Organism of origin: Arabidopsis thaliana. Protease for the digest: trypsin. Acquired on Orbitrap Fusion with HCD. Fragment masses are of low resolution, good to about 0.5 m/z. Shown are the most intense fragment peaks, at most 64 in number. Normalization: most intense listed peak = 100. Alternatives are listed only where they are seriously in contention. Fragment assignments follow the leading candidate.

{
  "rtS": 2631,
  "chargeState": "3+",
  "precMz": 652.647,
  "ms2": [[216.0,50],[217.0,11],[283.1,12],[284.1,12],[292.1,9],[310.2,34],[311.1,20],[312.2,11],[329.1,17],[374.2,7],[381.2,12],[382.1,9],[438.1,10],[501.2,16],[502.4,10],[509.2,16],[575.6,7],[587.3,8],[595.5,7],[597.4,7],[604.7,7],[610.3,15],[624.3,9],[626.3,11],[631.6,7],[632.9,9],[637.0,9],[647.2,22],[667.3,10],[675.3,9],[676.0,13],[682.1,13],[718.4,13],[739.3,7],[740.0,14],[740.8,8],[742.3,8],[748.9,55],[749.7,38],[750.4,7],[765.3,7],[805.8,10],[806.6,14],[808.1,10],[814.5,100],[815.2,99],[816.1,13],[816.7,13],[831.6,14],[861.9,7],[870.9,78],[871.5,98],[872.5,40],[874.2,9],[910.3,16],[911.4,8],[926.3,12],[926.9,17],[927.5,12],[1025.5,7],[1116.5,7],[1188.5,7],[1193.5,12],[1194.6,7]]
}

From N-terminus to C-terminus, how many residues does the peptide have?
18 residues.

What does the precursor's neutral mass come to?
Computed: 1954.919 Da. Method: (m/z − 1.00728) × 3.

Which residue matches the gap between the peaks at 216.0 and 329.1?
The spacing comes out at 113.1. That corresponds to leucine or isoleucine (L/I), residue mass 113.1.

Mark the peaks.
[(814.5, "y15^2+"), (870.9, "y16^2+"), (748.9, "y14^2+"), (216.0, "b2"), (310.2, "y2"), (329.1, "b3"), (910.3, "y9"), (509.2, "y5"), (610.3, "y6"), (381.2, "y3"), (1193.5, "y12"), (438.1, "y4"), (675.3, "y13^2+"), (292.1, "y2-H2O"), (911.4, "y9 13C"), (861.9, "y16-H2O^2+"), (597.4, "y12^2+"), (1194.6, "y12 13C"), (1025.5, "y10"), (739.3, "y7")]

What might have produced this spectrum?
1. NTLMFRPADGNETAGAYK, confident, 99%

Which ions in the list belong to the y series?
y2, y3, y4, y5, y6, y7, y9, y10, y12, y13, y14, y15 and y16.

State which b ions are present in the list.
b2 and b3.

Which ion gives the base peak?
m/z 814.5 represents y15^2+, namely the last 15 residues (MFRPADGNETAGAYK), charge 2+.